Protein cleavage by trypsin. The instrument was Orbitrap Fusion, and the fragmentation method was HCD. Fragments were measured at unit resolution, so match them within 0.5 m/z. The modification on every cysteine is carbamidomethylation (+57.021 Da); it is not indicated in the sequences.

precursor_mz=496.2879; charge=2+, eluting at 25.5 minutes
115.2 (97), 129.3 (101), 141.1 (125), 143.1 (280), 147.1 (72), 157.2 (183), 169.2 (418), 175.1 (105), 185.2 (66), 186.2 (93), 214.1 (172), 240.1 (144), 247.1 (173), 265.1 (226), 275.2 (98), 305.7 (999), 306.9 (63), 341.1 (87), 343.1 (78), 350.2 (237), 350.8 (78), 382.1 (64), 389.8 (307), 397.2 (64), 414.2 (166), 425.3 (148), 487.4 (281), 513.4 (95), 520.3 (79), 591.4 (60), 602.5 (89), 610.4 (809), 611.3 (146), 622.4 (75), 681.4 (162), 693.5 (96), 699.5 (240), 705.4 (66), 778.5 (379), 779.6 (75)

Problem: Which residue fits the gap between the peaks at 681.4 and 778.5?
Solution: Gap: 97.1 | Match: proline (P) | Residue mass: 97.1

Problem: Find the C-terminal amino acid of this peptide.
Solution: That is arginine (R).

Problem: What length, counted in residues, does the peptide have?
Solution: A total of 11 residues.

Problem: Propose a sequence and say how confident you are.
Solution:
* AAAPAPVAAPR	99%

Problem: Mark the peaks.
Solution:
a2 115.2
b2 143.1
y1-H2O 157.2
y1 175.1
a3 186.2
b3 214.1
y6(2+) 305.7
y3 343.1
y8(2+) 389.8
y4-NH3 397.2
y4 414.2
y9(2+) 425.3
prec-H2O(2+) 487.4
y5 513.4
y6 610.4
y6 isotope 611.3
y7 681.4
y8 778.5
y8 isotope 779.6

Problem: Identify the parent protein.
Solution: Cell division protein FtsZ (ftsZ, A0AAX3WBU7), residues 525 to 535.

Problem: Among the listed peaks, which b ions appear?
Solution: b2 and b3.

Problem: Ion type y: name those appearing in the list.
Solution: y1, y3, y4, y5, y6, y7, y8 and y9.